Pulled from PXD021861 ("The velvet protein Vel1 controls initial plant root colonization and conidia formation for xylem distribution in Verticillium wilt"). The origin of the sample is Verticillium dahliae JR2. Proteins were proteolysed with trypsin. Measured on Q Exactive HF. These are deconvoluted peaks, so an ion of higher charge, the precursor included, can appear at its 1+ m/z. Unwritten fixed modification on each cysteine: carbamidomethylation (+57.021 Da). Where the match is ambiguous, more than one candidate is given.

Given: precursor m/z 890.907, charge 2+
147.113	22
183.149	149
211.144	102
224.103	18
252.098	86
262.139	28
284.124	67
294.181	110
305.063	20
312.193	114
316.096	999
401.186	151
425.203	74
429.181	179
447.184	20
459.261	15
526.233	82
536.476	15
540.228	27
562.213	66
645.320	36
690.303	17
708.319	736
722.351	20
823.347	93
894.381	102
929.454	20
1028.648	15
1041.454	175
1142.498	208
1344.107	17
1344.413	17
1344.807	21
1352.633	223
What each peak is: {"147.113": "y1", "262.139": "y2", "425.203": "y3", "540.228": "y4", "708.319": "y6", "823.347": "y7", "894.381": "y8", "1041.454": "y9", "1142.498": "y10", "1352.633": "y12", "316.096": "b3", "429.181": "b4", "526.233": "b5", "690.303": "y6-H2O", "252.098": "b3-CH4SO", "722.351": "b7-H2O", "401.186": "a4", "183.149": "int(LP-CO)", "211.144": "int(LP)", "284.124": "int(ADP)", "294.181": "int(PLT-H2O)", "312.193": "int(PLT)", "447.184": "int(PADY)", "459.261": "int(PLTF)", "562.213": "int(PADYD)", "645.320": "int(PLTFAD)"}
Interpretation: [Gln->pyro-Glu]-QGM[Oxidation]LPLTFADPADYDK (confidence 0.99)
Molecular formula: C80H117N17O27S; Matched intensity: 96%; Bond coverage: 12 of 15; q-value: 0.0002; Neutral mass: 1779.799 Da